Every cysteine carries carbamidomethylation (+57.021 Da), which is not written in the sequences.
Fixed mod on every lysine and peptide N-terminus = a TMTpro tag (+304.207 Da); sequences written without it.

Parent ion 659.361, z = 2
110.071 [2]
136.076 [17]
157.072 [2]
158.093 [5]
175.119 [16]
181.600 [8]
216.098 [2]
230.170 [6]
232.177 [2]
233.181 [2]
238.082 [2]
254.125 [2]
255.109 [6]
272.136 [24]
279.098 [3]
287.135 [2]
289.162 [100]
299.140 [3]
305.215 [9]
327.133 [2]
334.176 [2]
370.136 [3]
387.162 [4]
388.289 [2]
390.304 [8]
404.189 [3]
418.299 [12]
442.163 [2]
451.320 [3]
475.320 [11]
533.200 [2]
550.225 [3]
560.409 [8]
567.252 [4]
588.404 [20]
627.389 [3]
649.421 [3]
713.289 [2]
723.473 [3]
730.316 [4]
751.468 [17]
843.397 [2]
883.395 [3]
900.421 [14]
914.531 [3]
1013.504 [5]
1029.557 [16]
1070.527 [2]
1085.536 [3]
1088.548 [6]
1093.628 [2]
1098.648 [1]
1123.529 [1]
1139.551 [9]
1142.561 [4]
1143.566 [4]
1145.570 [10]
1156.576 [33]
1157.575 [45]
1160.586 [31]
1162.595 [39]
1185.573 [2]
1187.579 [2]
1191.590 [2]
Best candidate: LGLYYDNR - firm, 99%
Mods: only the fixed ones; Elemental formula: C54[13C]7H93N13[15N]2O17; Theoretical neutral mass: 1316.7049 Da; Bonds covered: 7 of 7; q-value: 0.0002; Species: Mus musculus; Measured neutral mass: 1316.707 Da; Cleavage: one end was not made by the enzyme
Annotated peaks: y1 = 175.12 | y2 = 289.16 | y3 = 404.19 | y4 = 567.25 | y5 = 730.32 | y6 = 843.40 | y7 = 900.42 | b1 = 418.30 | b2 = 475.32 | b3 = 588.40 | b4 = 751.47 | b5 = 914.53 | b6 = 1029.56 | y1-NH3 = 158.09 | y2-NH3 = 272.14 | y3-NH3 = 387.16 | y4-NH3 = 550.23 | y5-NH3 = 713.29 | y7-NH3 = 883.40 | a1 = 390.30 | a3 = 560.41 | a4 = 723.47 | internal YD = 279.10 | internal YY-CO = 299.14 | internal YY = 327.13 | internal GLY = 334.18 | internal YYD = 442.16 | Imm-Y = 136.08 | tag ion = 305.22

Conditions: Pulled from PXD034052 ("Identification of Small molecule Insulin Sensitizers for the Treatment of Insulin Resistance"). Organism(s): Mus musculus. The study develops a luminescence-based high-throughput assay for GLUT4 translocation and identifies a small-molecule insulin sensitizer that acts through Unc119 proteins, independently of PPAR. Proteomics samples were TMTpro 16-plex labelled, pooled and fractionated, so each run holds a mix of conditions. Conditions of this sample: multiplex: pooled TMTpro-16plex channels of mixed experimental conditions. Peptides were generated by digestion with trypsin. Setup: Orbitrap Eclipse, HCD.